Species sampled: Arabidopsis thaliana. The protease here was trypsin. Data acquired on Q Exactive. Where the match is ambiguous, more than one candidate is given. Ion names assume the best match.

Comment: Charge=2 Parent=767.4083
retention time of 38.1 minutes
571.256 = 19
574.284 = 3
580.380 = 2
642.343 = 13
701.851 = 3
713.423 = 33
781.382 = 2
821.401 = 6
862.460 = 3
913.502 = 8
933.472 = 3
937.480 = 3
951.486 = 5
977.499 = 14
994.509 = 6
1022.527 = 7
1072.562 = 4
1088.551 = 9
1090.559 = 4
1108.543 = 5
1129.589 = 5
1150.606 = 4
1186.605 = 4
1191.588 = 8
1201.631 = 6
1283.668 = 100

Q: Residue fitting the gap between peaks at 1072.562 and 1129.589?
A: Between the peaks lies a gap of 57.027, matching glycine (G), for which the residue mass is 57.021.

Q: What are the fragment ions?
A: y7 at 713.423, y10 at 1072.562, y11 at 1129.589, y12 at 1186.605, y13 at 1283.668, y13^2 at 642.343, b8 at 821.401, b11 at 1088.551, b12 at 1201.631, y14-18^2 at 701.851, internal PLGLAK at 580.380

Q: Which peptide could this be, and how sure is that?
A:
1. LHPGGPFDPLGLAKD: very high

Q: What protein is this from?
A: Chlorophyll a-b binding protein CP26, chloroplastic (LHCB5, Q9XF89), residues 200 to 214; the same sequence is also encoded elsewhere (other genes: 2).

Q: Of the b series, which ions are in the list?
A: b8, b11 and b12.

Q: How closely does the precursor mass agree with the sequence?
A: The error is +2.2 ppm relative to the theoretical m/z of 767.4066.

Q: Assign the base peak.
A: What appears at m/z 1283.668 is y13, namely the last 13 residues (PGGPFDPLGLAKD), charge 1+.